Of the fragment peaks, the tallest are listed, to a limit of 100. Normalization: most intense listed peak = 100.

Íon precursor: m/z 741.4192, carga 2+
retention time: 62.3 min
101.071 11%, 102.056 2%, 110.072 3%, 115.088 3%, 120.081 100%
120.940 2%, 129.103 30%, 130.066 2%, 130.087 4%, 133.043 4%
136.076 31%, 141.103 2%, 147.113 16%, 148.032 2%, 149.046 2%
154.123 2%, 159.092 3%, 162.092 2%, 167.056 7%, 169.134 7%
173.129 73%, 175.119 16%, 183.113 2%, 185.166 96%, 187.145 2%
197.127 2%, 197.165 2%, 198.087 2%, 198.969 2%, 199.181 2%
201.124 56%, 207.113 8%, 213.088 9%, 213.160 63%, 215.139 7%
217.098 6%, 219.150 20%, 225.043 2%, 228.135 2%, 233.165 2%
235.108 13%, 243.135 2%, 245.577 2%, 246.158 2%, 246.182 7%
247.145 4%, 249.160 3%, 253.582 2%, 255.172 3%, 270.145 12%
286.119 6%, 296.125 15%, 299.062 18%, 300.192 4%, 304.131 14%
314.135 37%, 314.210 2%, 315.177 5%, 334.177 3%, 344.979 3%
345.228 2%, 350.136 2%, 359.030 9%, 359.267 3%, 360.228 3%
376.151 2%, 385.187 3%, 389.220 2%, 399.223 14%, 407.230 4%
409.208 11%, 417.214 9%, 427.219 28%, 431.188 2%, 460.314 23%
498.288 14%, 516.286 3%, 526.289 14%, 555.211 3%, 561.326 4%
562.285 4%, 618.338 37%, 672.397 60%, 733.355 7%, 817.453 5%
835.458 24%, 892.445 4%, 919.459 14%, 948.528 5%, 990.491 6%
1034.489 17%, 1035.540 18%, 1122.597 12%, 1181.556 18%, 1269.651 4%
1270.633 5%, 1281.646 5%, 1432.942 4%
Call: IVFSSIYPDTLVK (prob. 99%)
Modifications: none
Error: +4.1 ppm
Share of listed intensity explained: 50%
Bonds covered: 8 of 12
Measured neutral mass: 1480.824 Da
Order taken from the database: I1-V2, S4-I6, P8-D9
Ion assignments: {"immonium F": 120.081, "a2": 185.166, "b2": 213.160, "y6": 672.397, "internal PDT": 314.135, "immonium Y": 136.076, "y1-H2O": 129.103, "internal PDTL": 427.219, "y7": 835.458, "y4": 460.314, "y1": 147.113, "internal PDT-H2O": 296.125, "internal PDTLV": 526.289, "y10": 1122.597, "y2": 246.182, "y7-H2O": 817.453, "y1-NH3": 130.087, "internal VFS": 334.177, "b5-H2O": 516.286, "b3": 360.228, "y3": 359.267, "internal TLV": 314.210, "internal YPD": 376.151}

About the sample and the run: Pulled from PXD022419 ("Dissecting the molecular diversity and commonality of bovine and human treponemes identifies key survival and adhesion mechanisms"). Sample conditions: material: cell pellet. Protease: trypsin. Acquired on Q Exactive.